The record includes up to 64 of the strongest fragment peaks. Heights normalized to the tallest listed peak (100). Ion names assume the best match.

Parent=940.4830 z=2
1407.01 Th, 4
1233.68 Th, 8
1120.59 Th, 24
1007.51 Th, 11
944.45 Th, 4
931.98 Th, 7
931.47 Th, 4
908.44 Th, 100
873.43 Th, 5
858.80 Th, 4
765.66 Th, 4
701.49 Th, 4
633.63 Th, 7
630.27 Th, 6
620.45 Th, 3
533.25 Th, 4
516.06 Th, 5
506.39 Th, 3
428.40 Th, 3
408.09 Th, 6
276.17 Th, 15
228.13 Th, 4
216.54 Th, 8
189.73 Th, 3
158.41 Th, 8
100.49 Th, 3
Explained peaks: 228.13 is b2, 276.17 is y2, 908.44 is y8, 931.47 is prec-H2O(2+), 931.98 is prec-H2O(2+) 13C, 1007.51 is y9, 1120.59 is y10, 1233.68 is y11
Peptide candidates:
#1 QVNSSMILVPGSYLDTR - 0.90
Modified residues: none | Elemental formula: C81H134N22O27S | Calculated monoisotopic mass: 1878.9509 Da | Matched intensity: 67% | Cleavages seen: 6 of 16 | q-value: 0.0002 | Source protein: Uncharacterized protein YieL (yieL, P31471) | Residues: 120-136 | Taxon: Escherichia coli | Precursor neutral mass: 1878.951 Da | Residues whose order the peaks leave open: Q1-V2, N3-M6, P10-D15, T16-R17

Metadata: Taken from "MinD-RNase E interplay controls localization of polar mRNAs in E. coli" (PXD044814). This sample is of Escherichia coli origin. The sample: strain: chi1488 (minicell-producing); material: minicells (cell poles); extract: anti-GFP pull-down of MS2-GFP-bound RNA, on-bead tryptic digest. Cleaved with trypsin. Note that the instrument was Q Exactive Plus. Multiply charged fragments may be listed at their singly charged m/z, since the data were charge-deconvoluted.